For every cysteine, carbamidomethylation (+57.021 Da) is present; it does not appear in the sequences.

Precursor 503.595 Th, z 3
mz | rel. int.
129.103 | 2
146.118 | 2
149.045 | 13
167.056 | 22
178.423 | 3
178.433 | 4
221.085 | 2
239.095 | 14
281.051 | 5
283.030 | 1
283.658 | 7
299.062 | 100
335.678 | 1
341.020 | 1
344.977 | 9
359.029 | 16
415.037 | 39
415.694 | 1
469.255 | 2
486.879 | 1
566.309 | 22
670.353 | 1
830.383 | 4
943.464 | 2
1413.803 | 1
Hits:
#1 IKNQADCIPFFR (90%)
PTMs: only the fixed ones
Bond coverage: 4 of 11
Observed mass: 1507.763 Da
Residues whose order the peaks leave open: I1-D6, F10-R12
Annotation: 566.309 (y(4)+), 283.658 (y(4)++), 830.383 (b(7)+), 469.255 (y(3)+), 943.464 (b(8)+), 670.353 (b(6)+), 415.694 (b(7)++), 335.678 (b(6)++)

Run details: Organism(s): Homo sapiens. The sample: material: synovial fluid, immunoprecipitated; clinical group: rheumatoid arthritis. Cleaved with trypsin. The instrument was Orbitrap Fusion Lumos, and the fragmentation method was HCD.